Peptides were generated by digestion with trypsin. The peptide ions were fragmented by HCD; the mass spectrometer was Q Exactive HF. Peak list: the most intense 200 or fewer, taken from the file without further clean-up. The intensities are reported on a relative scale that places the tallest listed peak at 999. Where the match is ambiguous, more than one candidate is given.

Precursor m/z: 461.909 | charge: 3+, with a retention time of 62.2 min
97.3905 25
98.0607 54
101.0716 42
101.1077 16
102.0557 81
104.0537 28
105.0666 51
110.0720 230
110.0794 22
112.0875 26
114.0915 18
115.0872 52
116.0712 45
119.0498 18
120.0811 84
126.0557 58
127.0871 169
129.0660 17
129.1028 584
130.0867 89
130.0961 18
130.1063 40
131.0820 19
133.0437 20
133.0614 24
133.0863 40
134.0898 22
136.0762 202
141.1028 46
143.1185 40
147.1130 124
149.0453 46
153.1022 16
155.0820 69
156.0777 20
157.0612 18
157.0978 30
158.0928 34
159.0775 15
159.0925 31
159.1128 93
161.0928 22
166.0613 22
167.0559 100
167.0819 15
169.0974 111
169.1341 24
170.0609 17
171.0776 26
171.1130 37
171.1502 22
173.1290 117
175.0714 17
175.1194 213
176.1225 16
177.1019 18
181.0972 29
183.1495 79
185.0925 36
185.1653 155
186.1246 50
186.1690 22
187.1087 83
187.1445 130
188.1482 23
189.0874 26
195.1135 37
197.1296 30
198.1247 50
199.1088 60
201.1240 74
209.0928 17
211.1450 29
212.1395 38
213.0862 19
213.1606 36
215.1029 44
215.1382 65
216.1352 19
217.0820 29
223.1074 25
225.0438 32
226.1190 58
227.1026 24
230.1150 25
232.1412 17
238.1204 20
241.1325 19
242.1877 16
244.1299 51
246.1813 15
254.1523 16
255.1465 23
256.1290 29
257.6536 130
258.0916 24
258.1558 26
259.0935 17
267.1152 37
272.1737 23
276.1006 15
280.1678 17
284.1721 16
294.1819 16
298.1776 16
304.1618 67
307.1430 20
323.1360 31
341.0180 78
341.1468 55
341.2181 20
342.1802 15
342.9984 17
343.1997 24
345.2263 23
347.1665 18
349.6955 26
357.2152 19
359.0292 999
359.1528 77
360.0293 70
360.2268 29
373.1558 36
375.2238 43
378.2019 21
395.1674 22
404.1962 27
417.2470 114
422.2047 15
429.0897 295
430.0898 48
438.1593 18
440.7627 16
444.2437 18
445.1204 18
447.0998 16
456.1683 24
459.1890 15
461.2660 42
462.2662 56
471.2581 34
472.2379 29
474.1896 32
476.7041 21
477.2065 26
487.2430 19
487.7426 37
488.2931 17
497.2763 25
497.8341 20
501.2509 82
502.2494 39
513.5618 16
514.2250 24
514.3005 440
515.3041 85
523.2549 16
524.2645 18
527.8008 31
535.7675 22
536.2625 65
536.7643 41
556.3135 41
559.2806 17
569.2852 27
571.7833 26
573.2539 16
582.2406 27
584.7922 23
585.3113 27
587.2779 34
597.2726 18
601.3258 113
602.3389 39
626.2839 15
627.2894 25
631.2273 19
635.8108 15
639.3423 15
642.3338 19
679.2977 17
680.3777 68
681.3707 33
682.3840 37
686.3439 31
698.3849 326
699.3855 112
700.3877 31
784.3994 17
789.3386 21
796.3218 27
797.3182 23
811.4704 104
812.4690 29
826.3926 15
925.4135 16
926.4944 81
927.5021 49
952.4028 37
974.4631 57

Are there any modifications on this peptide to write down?
Yes. Present: deamidation on N2 and deamidation on N3.

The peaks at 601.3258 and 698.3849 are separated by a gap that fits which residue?
The residue matching the gap of 97.0591 is proline (P), residue mass 97.0528.

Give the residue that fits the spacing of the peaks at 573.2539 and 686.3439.
Subtraction gives 113.0900, which matches the residue mass of leucine or isoleucine (L/I) (113.0841).

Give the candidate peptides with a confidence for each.
#1 VN(deam)N(deam)KDLPSPIER (confidence 0.98)

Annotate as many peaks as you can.
101.1077 -> imm. K | 102.0557 -> imm. E | 112.0875 -> imm. R-NH3 | 158.0928 -> y1-NH3 | 175.1194 -> y1 | 176.1225 -> y1 isotope | 187.1087 -> a2 | 215.1029 -> b2 | 257.6536 -> y4(2+) | 258.1558 -> y4(2+) isotope | 280.1678 -> internal LPS-H2O | 298.1776 -> internal LPS | 304.1618 -> y2 | 349.6955 -> y6(2+) | 357.2152 -> internal KDL | 417.2470 -> y3 | 472.2379 -> internal N(deam)KDL | 497.2763 -> y4-NH3 | 514.3005 -> y4 | 515.3041 -> y4 isotope | 527.8008 -> y9(2+) | 573.2539 -> b5 | 585.3113 -> y10(2+) | 601.3258 -> y5 | 680.3777 -> y6-H2O | 686.3439 -> b6 | 698.3849 -> y6 | 699.3855 -> y6 isotope | 700.3877 -> y6 2nd isotope | 811.4704 -> y7 | 812.4690 -> y7 isotope | 926.4944 -> y8 | 927.5021 -> y8 isotope